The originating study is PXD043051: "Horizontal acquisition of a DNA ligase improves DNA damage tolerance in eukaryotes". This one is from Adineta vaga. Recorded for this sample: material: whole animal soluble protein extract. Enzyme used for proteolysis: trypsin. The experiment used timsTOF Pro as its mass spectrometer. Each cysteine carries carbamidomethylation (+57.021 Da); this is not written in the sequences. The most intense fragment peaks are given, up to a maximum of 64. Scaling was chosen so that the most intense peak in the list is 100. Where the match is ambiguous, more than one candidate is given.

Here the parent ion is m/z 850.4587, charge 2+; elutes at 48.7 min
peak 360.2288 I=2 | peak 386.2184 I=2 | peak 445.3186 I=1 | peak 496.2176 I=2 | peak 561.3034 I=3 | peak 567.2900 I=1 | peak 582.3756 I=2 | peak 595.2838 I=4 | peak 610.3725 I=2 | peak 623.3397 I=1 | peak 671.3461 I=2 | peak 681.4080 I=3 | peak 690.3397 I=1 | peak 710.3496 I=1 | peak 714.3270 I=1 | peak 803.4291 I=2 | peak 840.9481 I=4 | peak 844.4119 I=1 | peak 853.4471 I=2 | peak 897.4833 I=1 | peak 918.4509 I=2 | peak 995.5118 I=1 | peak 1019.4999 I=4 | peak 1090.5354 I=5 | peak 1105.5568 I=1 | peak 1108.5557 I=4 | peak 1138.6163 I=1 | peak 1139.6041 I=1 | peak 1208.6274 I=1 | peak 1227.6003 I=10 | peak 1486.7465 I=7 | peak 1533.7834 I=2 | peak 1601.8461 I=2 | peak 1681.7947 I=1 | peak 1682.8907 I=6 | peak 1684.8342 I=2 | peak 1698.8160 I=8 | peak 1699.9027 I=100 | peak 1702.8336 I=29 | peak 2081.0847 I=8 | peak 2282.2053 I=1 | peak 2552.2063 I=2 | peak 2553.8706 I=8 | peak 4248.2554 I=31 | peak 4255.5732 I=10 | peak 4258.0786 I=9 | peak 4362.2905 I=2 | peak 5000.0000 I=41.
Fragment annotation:
561.3034,y5
690.3397,y6
803.4291,y7
918.4509,y8
1019.4999,y9
1090.5354,y10
1227.6003,y11
360.2288,b3
610.3725,b5
681.4080,b6
897.4833,b8
1139.6041,b10
582.3756,a5
1699.9027,p
Candidate: VLFIHATDLEANTQK (fairly confident)
Modifications: none | Chemical formula: C76H122N20O24 | Error: +5.2 ppm | Explained intensity: 41% | Residues the ladder does not order: V1-F3, A11-K15